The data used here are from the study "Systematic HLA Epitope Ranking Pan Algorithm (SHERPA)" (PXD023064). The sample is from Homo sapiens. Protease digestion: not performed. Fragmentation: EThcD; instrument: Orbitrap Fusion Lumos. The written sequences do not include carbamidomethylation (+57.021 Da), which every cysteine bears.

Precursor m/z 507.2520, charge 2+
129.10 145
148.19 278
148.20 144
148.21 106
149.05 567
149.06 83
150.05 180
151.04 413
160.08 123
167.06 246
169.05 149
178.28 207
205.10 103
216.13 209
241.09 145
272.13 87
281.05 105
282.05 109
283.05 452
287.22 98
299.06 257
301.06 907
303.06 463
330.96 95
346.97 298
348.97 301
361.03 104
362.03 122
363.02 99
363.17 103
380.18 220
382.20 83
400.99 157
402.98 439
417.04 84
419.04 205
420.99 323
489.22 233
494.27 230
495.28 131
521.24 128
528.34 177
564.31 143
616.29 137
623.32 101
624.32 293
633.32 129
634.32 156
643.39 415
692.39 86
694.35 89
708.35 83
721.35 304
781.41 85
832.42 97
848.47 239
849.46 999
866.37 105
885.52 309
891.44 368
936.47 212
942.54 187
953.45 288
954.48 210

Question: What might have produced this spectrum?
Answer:
1. MTAAEISKY	99%

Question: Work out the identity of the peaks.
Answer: 781.41 [y7], 494.27 [z4], 623.32 [z5], 694.35 [z6], 832.42 [b8], 521.24 [c5], 634.32 [c6], 721.35 [c7], 849.46 [c8], 380.18 [y3-NH3], 382.20 [y7-H2O(2+)], 495.28 [z4+H], 624.32 [z5+H], 633.32 [c6-H], 205.10 [a2]

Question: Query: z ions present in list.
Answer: z4, z5 and z6.